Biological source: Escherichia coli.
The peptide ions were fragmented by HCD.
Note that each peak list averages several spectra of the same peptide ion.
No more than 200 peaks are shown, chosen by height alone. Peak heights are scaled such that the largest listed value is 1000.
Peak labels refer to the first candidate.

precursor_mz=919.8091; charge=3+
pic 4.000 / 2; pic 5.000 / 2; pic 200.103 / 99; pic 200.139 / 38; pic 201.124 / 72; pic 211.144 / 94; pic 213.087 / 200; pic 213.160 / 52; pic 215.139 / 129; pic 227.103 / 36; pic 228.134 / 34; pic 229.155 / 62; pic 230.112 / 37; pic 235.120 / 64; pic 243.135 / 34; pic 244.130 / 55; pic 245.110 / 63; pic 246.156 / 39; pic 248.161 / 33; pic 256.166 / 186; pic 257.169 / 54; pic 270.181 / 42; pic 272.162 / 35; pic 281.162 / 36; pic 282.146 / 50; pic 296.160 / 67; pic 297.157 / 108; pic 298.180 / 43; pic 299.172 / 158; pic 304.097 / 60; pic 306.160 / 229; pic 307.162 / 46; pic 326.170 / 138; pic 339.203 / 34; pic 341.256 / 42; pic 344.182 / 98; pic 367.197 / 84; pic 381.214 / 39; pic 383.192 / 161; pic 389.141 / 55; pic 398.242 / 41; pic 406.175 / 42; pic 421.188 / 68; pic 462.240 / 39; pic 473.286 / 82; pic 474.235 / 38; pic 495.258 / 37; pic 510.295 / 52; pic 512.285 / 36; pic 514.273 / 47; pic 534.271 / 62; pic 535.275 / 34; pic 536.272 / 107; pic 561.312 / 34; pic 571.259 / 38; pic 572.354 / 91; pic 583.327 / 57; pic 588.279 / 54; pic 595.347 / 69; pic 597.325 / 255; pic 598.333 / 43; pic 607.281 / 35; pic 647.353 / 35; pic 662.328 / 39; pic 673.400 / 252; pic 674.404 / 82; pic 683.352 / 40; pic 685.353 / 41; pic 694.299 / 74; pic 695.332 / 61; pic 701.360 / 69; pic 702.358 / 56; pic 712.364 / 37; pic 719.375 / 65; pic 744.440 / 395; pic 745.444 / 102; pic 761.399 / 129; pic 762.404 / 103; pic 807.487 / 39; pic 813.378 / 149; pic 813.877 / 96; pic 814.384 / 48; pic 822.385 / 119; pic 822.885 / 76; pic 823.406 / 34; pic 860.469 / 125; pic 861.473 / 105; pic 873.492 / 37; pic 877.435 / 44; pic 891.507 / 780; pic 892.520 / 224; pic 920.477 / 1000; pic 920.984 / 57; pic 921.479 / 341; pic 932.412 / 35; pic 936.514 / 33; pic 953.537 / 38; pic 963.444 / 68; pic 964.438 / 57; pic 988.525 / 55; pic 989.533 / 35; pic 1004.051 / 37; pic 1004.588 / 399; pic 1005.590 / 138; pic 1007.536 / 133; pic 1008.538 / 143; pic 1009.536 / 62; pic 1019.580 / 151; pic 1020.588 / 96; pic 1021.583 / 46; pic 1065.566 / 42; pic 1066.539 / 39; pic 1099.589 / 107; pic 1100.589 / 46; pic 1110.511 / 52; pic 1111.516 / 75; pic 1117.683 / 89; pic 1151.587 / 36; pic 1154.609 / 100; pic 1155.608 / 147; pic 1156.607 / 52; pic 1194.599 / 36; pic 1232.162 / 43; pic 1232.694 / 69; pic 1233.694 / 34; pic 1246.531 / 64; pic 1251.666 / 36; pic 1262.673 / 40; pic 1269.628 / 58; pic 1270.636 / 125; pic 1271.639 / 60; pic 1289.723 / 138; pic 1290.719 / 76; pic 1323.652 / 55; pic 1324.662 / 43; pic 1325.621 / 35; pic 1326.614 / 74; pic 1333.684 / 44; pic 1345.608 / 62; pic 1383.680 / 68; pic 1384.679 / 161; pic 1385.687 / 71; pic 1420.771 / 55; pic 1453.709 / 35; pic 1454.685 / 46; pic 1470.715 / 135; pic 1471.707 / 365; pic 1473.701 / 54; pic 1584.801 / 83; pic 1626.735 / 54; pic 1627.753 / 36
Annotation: y2 = 246.156 | ATV internal = 272.162 | b3 = 282.146 | NLA internal = 299.172 | MGD internal = 304.097 | VNLA internal = 398.242 | y4 = 473.286 | y5 = 572.354 | y6 = 673.400 | y6 13C = 674.404 | y7 = 744.440 | y7 13C = 745.444 | y8-H2O = 873.492 | b16^2+ = 877.435 | y8 = 891.507 | y8 13C = 892.520 | y9 = 1004.588 | y9 13C = 1005.590 | y10 = 1117.683 | y11 = 1232.694 | y11 13C = 1233.694 | y12 = 1289.723 | y12 13C = 1290.719 | y13 = 1420.771
Hits: {"Q(pyro)AVIDQAKLEEEMGDLLFATVNLAR": 0.99}
Theoretical neutral mass: 2756.4055 Da; Explained intensity: 25%; Bonds covered: 12 of 24; Residues whose order the peaks leave open: Q1-V3, I4-E12, N22-L23, A24-R25